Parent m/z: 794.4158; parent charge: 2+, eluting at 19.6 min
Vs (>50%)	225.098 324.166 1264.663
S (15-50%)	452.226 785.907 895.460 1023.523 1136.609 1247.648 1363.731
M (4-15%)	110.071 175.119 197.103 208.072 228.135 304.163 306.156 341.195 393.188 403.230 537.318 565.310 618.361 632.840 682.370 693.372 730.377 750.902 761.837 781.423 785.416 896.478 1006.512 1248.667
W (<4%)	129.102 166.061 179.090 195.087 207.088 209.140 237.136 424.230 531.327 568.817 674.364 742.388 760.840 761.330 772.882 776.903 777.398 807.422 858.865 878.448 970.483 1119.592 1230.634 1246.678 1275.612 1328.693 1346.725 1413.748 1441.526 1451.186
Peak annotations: 225.098 (b_2), 324.166 (b_3), 1264.663 (y_10), 1363.731 (y_11), 1023.523 (y_8), 1136.609 (y_9), 452.226 (b_4), 895.460 (y_7), 1247.648 (y_10-17), 785.907 (precursor-17^2+), 682.370 (y_11^2+), 175.119 (y_1), 565.310 (b_5), 750.902 (y_12^2+), 781.423 (y_6), 618.361 (y_5), 1006.512 (y_8-17), 306.156 (b_3-18), 785.416 (precursor-18^2+), 403.230 (y_3), 197.103 (a_2), 693.372 (b_6), 632.840 (y_10^2+), 304.163 (y_2), 228.135 (int. VQ), 537.318 (a_5), 110.071 (Imm-H), 1346.725 (y_11-17), 568.817 (y_9^2+), 237.136 (int. HV), 531.327 (y_4), 970.483 (b_8), 807.422 (b_7), 424.230 (a_4), 1246.678 (y_10-18), 1119.592 (y_9-17), 207.088 (b_2-18), 878.448 (y_7-17), 742.388 (y_12-17^2+), 209.140 (int. HV-28)
Match: SHVQLQNYSKVER
Est. probability: 0.99
Molecular formula: C68H110N22O22
Theoretical neutral mass: 1586.8165 Da
Bond coverage: 12 of 12
Precursor neutral mass: 1586.817 Da
Residues the ladder does not order: none

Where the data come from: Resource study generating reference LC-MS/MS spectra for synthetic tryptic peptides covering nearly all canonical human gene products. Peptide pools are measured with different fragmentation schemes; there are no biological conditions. Experimental condition: run type: standard. Note that fragmentation was by HCD. These are synthetic peptides, not a digest.